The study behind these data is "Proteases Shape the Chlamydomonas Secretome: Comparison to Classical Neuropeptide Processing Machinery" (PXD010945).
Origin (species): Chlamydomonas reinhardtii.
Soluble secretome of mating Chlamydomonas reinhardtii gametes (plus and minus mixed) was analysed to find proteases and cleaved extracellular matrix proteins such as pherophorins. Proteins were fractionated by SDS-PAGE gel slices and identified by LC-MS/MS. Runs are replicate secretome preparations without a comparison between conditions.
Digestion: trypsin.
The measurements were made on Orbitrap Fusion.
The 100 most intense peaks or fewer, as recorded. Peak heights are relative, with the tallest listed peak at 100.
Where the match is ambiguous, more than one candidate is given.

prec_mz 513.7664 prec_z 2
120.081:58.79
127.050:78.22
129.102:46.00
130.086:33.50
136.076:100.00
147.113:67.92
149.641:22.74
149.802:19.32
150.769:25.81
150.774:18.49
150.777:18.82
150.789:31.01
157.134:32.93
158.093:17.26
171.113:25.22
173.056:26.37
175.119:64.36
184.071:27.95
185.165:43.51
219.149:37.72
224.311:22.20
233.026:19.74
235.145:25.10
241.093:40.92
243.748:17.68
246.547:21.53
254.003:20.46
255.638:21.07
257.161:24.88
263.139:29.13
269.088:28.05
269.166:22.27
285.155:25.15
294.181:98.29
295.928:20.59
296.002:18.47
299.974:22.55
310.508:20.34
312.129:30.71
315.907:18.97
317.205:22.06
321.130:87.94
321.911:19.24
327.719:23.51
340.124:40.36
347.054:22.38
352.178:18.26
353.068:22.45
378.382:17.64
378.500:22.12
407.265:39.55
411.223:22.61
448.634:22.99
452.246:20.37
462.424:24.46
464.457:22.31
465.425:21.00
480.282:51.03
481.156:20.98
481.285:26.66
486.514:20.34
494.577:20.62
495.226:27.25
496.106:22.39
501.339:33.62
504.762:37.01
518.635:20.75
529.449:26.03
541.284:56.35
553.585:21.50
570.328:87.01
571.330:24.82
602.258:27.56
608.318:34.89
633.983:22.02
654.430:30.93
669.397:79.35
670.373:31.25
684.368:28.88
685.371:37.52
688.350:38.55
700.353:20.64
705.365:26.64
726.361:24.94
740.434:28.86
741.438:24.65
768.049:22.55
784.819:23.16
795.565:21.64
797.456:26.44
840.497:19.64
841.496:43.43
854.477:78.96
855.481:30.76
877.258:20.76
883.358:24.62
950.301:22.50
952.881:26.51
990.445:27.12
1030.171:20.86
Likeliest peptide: GDGGAVYIFK
P(correct): 0.99
Chemical formula: C48H71N11O14; Protein match: Plastid lipid-associated protein/fibrillin conserved domain-containing protein (CHLRE_03g189300v5, A8IRT4); Observed mass: 1025.518 Da; Order taken from the database: G1-D2
Matched peaks:
ion	m/z
immonium Y	136.076
y2	294.181
y4	570.328
y5	669.397
y8	854.477
y1	147.113
immonium F	120.081
y1-H2O	129.102
b5-H2O	340.124
y3	407.265
parent-H2O++	504.762
y1-NH3	130.086
y8 iso1	855.481
y6	740.434
b4-H2O	269.088
b7-H2O	602.258
y7	797.456
b2	173.056
int GGAV	285.155
y4 iso1	571.330
y6 iso1	741.438